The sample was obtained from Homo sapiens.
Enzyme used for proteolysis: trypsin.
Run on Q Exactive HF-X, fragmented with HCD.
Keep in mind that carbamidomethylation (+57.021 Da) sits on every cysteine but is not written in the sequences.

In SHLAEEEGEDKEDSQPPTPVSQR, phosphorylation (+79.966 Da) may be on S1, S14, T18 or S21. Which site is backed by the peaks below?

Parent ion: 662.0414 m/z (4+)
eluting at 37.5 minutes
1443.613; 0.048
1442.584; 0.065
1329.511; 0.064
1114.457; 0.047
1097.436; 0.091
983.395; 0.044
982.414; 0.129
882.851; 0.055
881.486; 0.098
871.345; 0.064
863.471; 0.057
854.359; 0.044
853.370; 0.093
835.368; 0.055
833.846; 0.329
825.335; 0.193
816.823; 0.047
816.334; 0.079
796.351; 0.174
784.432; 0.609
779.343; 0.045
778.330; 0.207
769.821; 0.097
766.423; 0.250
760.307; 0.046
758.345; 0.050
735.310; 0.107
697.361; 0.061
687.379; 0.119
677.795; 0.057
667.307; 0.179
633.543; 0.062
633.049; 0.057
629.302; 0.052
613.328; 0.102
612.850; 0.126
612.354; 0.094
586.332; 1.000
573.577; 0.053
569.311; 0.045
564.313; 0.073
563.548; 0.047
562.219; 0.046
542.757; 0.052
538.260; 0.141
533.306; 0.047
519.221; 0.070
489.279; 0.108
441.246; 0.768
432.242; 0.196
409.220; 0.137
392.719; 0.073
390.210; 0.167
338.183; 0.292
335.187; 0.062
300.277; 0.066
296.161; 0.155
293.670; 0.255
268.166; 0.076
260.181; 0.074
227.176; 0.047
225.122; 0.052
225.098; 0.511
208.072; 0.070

Evidence: y8^2 at 441.246, y6 at 687.379 and y7 at 784.432. Fits S14. Does not fit T18. Looking at y8^2 at 441.246, y5 at 586.332 and y7 at 784.432, the match is with S14, not with S21. Supporting ion data: b2 at 225.098, b3 at 338.183 and b6 at 667.307. Fit: S14, not S1. The site turns out to be S14: SHLAEEEGEDKEDS(ph)QPPTPVSQR.

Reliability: very high
Annotation: 225.098 -> b2; 293.670 -> y5^2; 296.161 -> int PPT; 335.187 -> y6-H2O^2; 338.183 -> b3; 390.210 -> y3; 392.719 -> y7^2; 409.220 -> b4; 432.242 -> y8-H2O^2; 441.246 -> y8^2; 489.279 -> y4; 538.260 -> b5; 569.311 -> y5-NH3; 586.332 -> y5; 667.307 -> b6; 677.795 -> b12^2; 687.379 -> y6; 735.310 -> b13^2; 766.423 -> y7-H2O; 769.821 -> b14-H3PO4^2; 784.432 -> y7; 796.351 -> b7; 833.846 -> b15-H3PO4^2; 853.370 -> b8; 863.471 -> y8-H2O; 881.486 -> y8; 982.414 -> b9; 1097.436 -> b10